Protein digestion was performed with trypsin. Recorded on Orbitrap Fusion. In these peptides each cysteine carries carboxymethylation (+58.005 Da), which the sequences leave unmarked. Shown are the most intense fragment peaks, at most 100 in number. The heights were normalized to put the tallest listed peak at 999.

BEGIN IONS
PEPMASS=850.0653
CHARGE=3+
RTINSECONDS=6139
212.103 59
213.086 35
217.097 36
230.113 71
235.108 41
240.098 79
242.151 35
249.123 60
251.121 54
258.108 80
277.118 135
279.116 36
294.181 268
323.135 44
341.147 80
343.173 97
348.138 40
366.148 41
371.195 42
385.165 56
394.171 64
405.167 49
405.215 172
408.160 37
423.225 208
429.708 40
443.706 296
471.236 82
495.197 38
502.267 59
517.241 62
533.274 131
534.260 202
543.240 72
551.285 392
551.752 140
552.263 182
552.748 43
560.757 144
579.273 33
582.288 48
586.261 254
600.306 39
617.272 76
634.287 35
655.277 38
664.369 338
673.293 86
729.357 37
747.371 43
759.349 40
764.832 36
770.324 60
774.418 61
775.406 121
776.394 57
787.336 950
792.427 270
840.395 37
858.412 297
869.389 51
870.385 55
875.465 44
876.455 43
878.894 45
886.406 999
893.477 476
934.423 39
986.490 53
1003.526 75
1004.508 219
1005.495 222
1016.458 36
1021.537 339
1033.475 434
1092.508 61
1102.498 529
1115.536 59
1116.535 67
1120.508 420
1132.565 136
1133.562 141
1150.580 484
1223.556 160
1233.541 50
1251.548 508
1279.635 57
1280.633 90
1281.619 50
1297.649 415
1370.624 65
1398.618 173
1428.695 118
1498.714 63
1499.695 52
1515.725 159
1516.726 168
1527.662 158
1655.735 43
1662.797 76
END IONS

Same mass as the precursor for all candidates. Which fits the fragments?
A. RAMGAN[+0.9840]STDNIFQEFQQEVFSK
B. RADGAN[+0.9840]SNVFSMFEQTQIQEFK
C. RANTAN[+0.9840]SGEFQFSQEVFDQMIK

The answer is B.

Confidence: 99%
Peak labels: 886.406 is b9 | 787.336 is b8 | 1102.498 is b11-H2O | 1251.548 is b12 | 1150.580 is y9 | 893.477 is y7 | 1033.475 is b10 | 1120.508 is b11 | 1297.649 is y10 | 551.285 is y4 | 1021.537 is y8 | 664.369 is y5 | 858.412 is a9 | 443.706 is b9(2+) | 792.427 is y6 | 294.181 is y2 | 586.261 is b6 | 1004.508 is y8-NH3 | 423.225 is y3 | 534.260 is y4-NH3 | 1398.618 is b13 | 405.215 is y3-H2O | 1516.726 is y12 13C | 1223.556 is a12 | 1515.725 is y12 | 1527.662 is b14 | 560.757 is b11(2+) | 1133.562 is y9-NH3 | 551.752 is b11-H2O(2+) | 1132.565 is y9-H2O | 277.118 is internal-FE | 533.274 is y4-H2O | 775.406 is y6-NH3 | 1428.695 is y11 | 343.173 is b3 | 1280.633 is y10-NH3 | 673.293 is b7 | 471.236 is b5 | 258.108 is internal-EQ | 240.098 is internal-EQ-H2O | 617.272 is b12-H2O(2+) | 1662.797 is y13 | 1003.526 is y8-H2O | 230.113 is internal-QT | 1370.624 is a13 | 394.171 is b8(2+) | 517.241 is b10(2+) | 1092.508 is a11 | 774.418 is y6-H2O | 249.123 is internal-FE-CO | 212.103 is internal-QT-H2O | 502.267 is y8-H2O(2+) | 1279.635 is y10-H2O | 385.165 is b8-H2O(2+) | 251.121 is internal-MF-CO | 1233.541 is b12-H2O | 878.894 is b16(2+) | 875.465 is y7-H2O | 876.455 is y7-NH3 | 371.195 is internal-IQE | 366.148 is internal-FSM | 235.108 is internal-FS | 348.138 is internal-FSM-H2O | 495.197 is internal-SMFE | 655.277 is b7-H2O | 408.160 is internal-MFE | 279.116 is internal-MF | 217.097 is internal-FS-H2O | 1016.458 is b10-NH3 | 242.151 is internal-QI